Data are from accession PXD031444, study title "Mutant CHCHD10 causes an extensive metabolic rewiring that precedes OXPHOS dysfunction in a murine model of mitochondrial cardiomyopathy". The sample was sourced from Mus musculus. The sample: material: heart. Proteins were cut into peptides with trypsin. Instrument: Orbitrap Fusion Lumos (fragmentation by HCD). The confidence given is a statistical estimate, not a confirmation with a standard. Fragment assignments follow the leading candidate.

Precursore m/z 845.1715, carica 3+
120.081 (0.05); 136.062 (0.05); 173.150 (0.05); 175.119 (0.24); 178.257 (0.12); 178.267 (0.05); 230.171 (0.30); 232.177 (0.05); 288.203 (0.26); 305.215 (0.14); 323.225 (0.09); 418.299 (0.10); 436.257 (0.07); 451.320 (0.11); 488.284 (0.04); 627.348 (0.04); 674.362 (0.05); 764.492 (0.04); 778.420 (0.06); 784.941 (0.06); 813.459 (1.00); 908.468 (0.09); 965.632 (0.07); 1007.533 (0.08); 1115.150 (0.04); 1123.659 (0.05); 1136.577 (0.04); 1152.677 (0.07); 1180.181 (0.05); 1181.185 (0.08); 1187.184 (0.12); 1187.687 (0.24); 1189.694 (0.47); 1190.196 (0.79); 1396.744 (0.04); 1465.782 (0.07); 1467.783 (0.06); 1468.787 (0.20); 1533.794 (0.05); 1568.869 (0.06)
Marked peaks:
- 175.119: y1 +R
- 288.203: y2 +L
- 488.284: y4 +AE
- 674.362: y5 +W
- 908.468: y7 +SF
- 1007.533: y8 +V
- 1136.577: y9 +E
- 1568.869: y10 +K[+304.2071]
- 784.941: y10++
- 418.299: b1 +[+304.2071]-L
- 965.632: b3 +K[+304.2071]D
- 1123.659: b11++
- 1115.150: b11-NH3++
- 120.081: immonium F
- 305.215: cleaved tag
Peptide: [+304.2071]-LK[+304.2071]DK[+304.2071]EVSFWAELR
Confidence: very high
Elemental formula: C99[13C]21H192N22[15N]6O30
Matched intensity: 24%
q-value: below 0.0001
Protein match: Carboxylesterase 1D (Ces1d, Q8VCT4)
Taxon: Mus musculus
Residues whose order the peaks leave open: K2-D3, S7-F8, A10-E11